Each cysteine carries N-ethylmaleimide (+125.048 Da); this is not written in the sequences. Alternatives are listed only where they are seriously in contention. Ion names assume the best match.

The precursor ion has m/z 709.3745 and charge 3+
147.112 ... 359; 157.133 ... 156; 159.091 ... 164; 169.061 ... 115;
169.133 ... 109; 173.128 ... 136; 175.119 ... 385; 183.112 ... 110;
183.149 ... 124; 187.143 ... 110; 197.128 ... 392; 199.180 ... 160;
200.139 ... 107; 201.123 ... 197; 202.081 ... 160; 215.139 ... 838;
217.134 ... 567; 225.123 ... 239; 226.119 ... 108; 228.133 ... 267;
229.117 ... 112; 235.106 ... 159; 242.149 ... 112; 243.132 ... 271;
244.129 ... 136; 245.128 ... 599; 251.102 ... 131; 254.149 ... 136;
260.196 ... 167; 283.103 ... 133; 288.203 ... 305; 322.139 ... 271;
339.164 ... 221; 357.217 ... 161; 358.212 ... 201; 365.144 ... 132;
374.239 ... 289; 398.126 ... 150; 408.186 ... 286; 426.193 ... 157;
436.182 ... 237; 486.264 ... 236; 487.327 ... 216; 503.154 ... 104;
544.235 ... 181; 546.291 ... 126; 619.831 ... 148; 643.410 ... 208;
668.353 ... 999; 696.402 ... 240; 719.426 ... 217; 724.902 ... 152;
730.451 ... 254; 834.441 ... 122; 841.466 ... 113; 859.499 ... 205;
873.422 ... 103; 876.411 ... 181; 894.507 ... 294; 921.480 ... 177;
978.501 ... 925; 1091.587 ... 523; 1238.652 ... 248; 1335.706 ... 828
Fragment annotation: 175.119 [y1 +R], 719.426 [y6], 834.441 [y7 +D], 921.480 [y8 +S], 978.501 [y9 +G], 1091.587 [y10 +L], 546.291 [y10^2+], 1238.652 [y11 +F], 619.831 [y11^2+], 1335.706 [y12 +P], 668.353 [y12^2+], 724.902 [y13^2+ +I], 243.132 [b2 +EL], 225.123 [b2-18], 339.164 [b3-18], 426.193 [b4-18], 215.139 [a2], 200.139 [internal LN-28], 202.081 [internal NS], 217.134 [internal PF-28], 228.133 [internal LN], 235.106 [internal YA], 245.128 [internal PF], 251.102 [internal SY], 322.139 [internal SYA], 358.212 [internal IPF], 365.144 [internal NSY], 436.182 [internal NSYA]
Call: ELNSYAIPFLGSDMSVVKR (confidence 0.90)
Elemental formula: C95H152N24O29S; Precursor mass error: +6.5 ppm; Intensity explained: 59%; Bond coverage: 10 of 18; Taxon: Rattus norvegicus; Observed mass: 2125.102 Da

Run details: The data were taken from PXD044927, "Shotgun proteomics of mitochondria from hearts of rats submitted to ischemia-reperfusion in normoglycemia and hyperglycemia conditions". Source species: Rattus norvegicus. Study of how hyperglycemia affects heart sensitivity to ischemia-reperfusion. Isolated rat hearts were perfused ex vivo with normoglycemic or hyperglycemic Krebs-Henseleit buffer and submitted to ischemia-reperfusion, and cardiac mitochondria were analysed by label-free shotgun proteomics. Experimental condition: material: cardiac mitochondria; treatment: ex vivo ischemia-reperfusion; medium: hyperglycemic Krebs-Henseleit buffer. Peptides were produced with trypsin as the protease. Instrument | Q Exactive HF.